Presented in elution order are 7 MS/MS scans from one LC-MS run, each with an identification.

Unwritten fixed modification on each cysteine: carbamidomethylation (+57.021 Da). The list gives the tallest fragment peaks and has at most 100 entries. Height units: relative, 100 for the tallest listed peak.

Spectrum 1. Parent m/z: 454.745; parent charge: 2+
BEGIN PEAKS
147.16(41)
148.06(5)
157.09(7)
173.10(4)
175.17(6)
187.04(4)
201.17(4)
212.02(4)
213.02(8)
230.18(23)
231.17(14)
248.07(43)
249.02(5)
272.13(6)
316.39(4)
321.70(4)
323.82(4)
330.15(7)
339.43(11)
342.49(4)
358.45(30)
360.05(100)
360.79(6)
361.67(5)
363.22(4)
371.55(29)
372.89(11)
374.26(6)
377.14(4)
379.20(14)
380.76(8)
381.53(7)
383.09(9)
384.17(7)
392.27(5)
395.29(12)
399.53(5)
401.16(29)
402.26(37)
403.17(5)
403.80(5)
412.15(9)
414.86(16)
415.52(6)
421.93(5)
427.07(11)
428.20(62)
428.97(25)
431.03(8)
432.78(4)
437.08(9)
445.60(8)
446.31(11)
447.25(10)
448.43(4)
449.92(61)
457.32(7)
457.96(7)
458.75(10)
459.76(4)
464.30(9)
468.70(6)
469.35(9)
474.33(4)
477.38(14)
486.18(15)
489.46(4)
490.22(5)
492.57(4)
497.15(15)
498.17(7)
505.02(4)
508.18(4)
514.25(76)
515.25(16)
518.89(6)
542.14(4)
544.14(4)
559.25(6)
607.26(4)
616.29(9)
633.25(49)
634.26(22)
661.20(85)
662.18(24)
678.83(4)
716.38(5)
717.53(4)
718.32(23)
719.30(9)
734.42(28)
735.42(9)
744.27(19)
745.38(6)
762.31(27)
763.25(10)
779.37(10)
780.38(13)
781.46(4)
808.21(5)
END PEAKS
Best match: RDELFTK [0.99]
Peak identities: 147.16: y1, 248.07: y2, 395.29: y3, 508.18: y4, 272.13: b2, 401.16: b3, 514.25: b4, 661.20: b5, 762.31: b6, 490.22: y4-H2O, 383.09: b3-H2O, 497.15: b4-NH3, 744.27: b6-H2O, 486.18: a4, 498.17: b4-NH3 13C, 515.25: b4 13C, 662.18: b5 13C, 763.25: b6 13C

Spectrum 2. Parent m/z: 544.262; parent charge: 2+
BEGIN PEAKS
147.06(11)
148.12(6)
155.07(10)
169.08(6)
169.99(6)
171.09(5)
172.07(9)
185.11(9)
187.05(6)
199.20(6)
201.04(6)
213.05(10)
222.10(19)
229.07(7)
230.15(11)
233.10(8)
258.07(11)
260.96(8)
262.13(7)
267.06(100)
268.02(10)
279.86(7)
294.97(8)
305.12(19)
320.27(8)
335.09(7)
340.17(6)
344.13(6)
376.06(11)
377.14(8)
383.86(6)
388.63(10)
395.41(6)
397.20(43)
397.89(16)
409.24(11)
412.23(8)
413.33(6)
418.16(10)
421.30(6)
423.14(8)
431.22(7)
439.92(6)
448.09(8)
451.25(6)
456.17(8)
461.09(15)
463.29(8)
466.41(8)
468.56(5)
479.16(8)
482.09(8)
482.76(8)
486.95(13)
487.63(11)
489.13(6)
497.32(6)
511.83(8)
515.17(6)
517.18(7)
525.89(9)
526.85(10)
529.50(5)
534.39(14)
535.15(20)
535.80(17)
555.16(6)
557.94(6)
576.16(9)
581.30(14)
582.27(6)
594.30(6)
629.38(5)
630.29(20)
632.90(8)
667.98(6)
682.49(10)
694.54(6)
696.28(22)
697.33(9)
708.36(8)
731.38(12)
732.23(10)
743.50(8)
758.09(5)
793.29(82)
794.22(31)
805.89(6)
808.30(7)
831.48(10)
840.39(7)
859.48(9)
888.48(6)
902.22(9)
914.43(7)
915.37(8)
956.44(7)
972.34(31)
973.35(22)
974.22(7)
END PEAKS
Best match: MYPDYISAK [0.99]
Peak identities: 147.06: y1, 305.12: y3, 418.16: y4, 581.30: y5, 696.28: y6, 793.29: y7, 397.20: y7++, 956.44: y8, 294.97: b2, 489.13: b4-H2O, 267.06: a2, 479.16: a4 or y8++, 535.15: precursor-H2O++, 582.27: y5 13C, 697.33: y6 13C, 794.22: y7 13C

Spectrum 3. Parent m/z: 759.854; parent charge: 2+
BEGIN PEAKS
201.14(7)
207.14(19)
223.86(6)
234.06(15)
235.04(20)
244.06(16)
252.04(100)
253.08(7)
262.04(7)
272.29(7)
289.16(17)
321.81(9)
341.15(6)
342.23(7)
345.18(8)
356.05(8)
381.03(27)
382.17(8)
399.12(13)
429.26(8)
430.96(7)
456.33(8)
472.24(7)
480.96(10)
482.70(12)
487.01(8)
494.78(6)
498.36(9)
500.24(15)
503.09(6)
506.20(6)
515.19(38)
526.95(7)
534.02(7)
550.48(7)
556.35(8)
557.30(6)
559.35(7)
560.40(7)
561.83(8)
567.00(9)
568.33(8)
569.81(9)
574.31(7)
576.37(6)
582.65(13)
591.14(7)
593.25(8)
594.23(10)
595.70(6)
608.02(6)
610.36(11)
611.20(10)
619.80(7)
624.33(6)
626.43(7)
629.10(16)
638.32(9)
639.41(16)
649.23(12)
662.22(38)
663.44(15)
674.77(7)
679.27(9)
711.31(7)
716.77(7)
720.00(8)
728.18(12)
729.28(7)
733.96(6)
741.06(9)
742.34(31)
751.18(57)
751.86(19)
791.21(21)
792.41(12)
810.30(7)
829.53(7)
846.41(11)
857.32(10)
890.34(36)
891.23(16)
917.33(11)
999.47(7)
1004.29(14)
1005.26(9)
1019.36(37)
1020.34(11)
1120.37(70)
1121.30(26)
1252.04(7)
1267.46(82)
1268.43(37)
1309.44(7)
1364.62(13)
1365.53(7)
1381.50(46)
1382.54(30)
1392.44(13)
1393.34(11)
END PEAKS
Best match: HNFTEVEFPENR [0.99]
Peak identities: 289.16: y2, 515.19: y4, 662.22: y5, 791.21: y6, 890.34: y7, 1019.36: y8, 1120.37: y9, 1267.46: y10, 1381.50: y11, 252.04: b2, 399.12: b3, 500.24: b4, 629.10: b5, 728.18: b6, 857.32: b7, 429.26: b7++, 1004.29: b8, 234.06: b2-H2O, 235.04: b2-NH3, 381.03: b3-H2O, 711.31: b6-NH3, 472.24: a4, 751.18: precursor-H2O++, 382.17: b3-H2O 13C, 729.28: b6 13C, 792.41: y6 13C, 891.23: y7 13C, 1005.26: b8 13C, 1020.34: y8 13C, 1121.30: y9 13C, 1268.43: y10 13C, 1382.54: y11 13C

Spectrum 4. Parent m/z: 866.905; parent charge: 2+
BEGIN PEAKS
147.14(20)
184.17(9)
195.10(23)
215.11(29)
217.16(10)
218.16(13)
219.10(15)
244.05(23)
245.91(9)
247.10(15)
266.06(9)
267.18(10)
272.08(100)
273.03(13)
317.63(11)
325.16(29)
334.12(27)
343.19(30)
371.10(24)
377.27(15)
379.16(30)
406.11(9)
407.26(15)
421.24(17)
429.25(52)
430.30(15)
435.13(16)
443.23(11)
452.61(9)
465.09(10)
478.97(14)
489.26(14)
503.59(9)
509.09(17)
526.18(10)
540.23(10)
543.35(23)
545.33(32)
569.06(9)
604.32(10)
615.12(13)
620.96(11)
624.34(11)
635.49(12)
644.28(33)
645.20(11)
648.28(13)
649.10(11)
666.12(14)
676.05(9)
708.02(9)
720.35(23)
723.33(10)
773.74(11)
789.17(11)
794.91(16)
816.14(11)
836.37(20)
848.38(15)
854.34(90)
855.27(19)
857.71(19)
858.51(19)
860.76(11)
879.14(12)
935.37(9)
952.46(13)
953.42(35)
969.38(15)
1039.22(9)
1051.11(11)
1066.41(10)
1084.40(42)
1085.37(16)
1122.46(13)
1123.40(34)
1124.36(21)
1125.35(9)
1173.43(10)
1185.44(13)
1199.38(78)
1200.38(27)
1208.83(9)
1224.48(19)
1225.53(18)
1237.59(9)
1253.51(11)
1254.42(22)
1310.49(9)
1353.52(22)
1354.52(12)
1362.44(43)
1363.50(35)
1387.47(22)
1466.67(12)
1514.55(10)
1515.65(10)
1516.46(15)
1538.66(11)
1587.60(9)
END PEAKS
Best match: VDGVYDDDPITNPNAK [0.99]
Peak identities: 147.14: y1, 218.16: y2, 429.25: y4, 543.35: y5, 644.28: y6, 854.34: y8, 969.38: y9, 1084.40: y10, 1199.38: y11, 1362.44: y12, 215.11: b2, 272.08: b3, 371.10: b4, 879.14: b8, 526.18: y5-NH3, 836.37: y8-H2O, 1066.41: y10-H2O, 244.05: a3, 343.19: a4, 857.71: precursor-H2O++, 430.30: y4 13C, 645.20: y6 13C, 855.27: y8 13C, 1085.37: y10 13C, 1200.38: y11 13C, 1363.50: y12 13C

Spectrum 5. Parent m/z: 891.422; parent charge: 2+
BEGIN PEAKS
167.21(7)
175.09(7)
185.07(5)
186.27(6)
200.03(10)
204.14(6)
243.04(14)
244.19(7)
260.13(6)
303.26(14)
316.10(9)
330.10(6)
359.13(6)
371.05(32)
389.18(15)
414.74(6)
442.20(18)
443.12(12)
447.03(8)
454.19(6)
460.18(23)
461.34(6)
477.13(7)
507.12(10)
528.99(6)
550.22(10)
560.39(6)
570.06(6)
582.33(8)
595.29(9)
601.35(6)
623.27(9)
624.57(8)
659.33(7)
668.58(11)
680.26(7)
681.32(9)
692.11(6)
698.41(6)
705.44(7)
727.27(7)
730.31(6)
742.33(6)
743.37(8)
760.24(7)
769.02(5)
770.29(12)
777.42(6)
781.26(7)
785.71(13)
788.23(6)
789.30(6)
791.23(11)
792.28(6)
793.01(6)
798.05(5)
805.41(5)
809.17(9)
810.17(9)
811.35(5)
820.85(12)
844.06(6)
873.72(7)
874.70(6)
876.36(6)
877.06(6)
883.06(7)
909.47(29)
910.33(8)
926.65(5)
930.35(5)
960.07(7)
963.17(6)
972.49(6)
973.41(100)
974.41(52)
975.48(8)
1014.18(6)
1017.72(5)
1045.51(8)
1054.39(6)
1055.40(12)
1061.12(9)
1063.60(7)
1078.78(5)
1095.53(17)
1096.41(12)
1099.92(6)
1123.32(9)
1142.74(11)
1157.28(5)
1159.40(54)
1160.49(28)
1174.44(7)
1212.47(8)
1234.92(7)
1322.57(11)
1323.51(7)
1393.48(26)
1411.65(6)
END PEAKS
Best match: EMQAYWPANM[Oxidation]QIVGK [0.99]
Peak identities: 204.14: y2, 303.26: y3, 805.41: y7, 876.36: y8, 973.41: y9, 1159.40: y10, 1322.57: y11, 1393.48: y12, 389.18: b3, 460.18: b4, 623.27: b5, 809.17: b6, 788.23: y7-NH3, 243.04: b2-H2O, 371.05: b3-H2O, 442.20: b4-H2O, 791.23: b6-H2O, 595.29: a5, 781.26: a6, 461.34: b4 13C, 974.41: y9 13C, 1160.49: y10 13C, 1323.51: y11 13C

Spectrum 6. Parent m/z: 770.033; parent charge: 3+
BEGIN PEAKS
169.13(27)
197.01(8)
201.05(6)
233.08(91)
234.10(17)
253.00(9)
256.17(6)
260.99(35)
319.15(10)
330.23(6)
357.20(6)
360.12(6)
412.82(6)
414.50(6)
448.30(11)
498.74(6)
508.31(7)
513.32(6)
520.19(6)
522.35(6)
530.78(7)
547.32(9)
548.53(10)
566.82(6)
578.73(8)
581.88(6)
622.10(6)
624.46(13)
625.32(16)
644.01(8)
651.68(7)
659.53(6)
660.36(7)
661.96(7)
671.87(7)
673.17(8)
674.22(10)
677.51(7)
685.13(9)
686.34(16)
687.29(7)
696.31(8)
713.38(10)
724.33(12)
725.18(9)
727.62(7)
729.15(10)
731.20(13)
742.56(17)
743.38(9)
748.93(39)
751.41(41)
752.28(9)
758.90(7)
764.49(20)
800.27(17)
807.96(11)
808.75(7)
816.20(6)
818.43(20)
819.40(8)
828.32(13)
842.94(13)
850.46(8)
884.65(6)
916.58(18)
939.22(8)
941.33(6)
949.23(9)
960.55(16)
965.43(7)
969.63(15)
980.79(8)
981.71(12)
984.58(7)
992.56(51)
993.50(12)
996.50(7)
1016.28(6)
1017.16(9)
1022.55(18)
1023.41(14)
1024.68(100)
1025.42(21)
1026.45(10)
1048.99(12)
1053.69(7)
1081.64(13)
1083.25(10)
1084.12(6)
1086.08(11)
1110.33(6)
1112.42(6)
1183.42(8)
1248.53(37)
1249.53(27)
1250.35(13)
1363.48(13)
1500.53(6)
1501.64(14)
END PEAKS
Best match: M[Oxidation]LSEM[Oxidation]AIHDPEGFSALVETAK [0.99]
Peak identities: 319.15: y3, 448.30: y4, 547.32: y5, 660.36: y6, 731.20: y7, 818.43: y8, 965.43: y9, 1022.55: y10, 1248.53: y12, 625.32: y12++, 1363.48: y13, 1500.53: y14, 842.94: y16++, 916.58: y17++, 980.79: y18++, 1024.68: y19++, 260.99: b2, 530.78: b9++, 644.01: b11++, 201.05: y2-NH3, 713.38: y7-H2O, 233.08: a2, 819.40: y8 13C, 1023.41: y10 13C, 1249.53: y12 13C

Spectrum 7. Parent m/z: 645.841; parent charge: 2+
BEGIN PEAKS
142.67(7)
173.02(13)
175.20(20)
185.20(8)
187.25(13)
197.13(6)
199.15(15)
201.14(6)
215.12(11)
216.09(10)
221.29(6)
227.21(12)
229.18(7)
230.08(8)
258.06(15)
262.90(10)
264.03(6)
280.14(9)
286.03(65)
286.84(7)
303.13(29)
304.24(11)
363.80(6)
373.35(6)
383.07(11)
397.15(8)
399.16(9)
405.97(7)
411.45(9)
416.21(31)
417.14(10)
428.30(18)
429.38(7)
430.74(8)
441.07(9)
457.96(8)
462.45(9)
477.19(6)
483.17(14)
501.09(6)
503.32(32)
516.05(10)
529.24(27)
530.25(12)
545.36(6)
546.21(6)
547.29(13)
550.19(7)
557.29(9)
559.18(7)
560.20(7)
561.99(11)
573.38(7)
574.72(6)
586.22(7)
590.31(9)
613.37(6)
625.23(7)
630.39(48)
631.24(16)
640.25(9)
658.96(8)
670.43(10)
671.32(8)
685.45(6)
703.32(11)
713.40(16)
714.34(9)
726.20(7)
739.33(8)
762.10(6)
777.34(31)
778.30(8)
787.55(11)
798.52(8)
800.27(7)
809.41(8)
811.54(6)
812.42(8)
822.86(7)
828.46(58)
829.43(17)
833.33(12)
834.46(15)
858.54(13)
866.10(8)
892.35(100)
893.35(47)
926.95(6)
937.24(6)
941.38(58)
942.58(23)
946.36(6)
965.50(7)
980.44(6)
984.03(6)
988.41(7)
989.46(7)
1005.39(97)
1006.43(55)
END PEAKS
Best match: DGILDM[Oxidation]TLIQR [0.99]
Peak identities: 303.13: y2, 416.21: y3, 529.24: y4, 630.39: y5, 777.34: y6, 892.35: y7, 1005.39: y8, 503.32: y8++, 173.02: b2, 286.03: b3, 399.16: b4, 613.37: y5-NH3, 258.06: a3, 417.14: y3 13C, 530.25: y4 13C, 631.24: y5 13C, 778.30: y6 13C, 893.35: y7 13C, 1006.43: y8 13C

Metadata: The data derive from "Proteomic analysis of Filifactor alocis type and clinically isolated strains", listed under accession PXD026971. The sample was prepared from Filifactor alocis. Sample conditions: material: cells; medium: fastidious anaerobe agar; time: 3 days; extract: tryptic digest (PreOmics iST). Enzyme used for proteolysis: trypsin. MS/MS on Orbitrap Fusion, fragmentation by HCD. MS2 resolution: low (0.5 m/z tolerance).